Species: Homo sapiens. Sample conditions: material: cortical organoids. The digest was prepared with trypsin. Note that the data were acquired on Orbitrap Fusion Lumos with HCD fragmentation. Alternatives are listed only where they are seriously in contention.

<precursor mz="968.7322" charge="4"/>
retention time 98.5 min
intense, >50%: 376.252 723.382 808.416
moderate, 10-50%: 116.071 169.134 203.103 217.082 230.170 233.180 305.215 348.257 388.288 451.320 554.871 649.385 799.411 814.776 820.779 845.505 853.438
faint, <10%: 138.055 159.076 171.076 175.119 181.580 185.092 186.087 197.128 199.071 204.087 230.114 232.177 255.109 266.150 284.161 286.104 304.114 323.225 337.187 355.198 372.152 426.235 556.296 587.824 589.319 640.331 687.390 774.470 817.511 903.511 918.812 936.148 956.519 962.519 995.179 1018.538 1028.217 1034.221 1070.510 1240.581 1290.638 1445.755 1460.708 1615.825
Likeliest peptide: [+304.2071]-APTTVEDRVGDST[+79.9663]PVSEK[+304.2071]PVSAAVDANASESP, probability 0.60; else [+304.2071]-APTTVEDRVGDS[+79.9663]TPVSEK[+304.2071]PVSAAVDANASESP, probability 0.20
The peaks do not settle the modification site.
Fragment ions (first sequence):
mz,ion
116.071,y1 +P
203.103,y2 +S
376.252,b1 +[+304.2071]-A
774.470,b5
903.511,b6 +E
1018.538,b7 +D
587.824,b8^2+ +R
1445.755,b11 +VGD
723.382,b11^2+
853.438,b18^3+
918.812,b20^3+ +PV
995.179,b23^3+ +SAA
185.092,y2-18
1615.825,b13-98
808.416,b13-98^2+
348.257,a1
159.076,internal-SA
169.134,internal-PV-28
186.087,internal-AN
197.128,internal-PV
199.071,internal-SE-18
217.082,internal-SE
230.114,internal-SAA
266.150,internal-PVS-18
284.161,internal-PVS
286.104,internal-SES-18
304.114,internal-SES
355.198,internal-PVSA
372.152,internal-DANA
426.235,internal-PVSAA
649.385,internal-SEK[+304.2071]
845.505,internal-PVSEK[+304.2071]
305.215,cleaved tag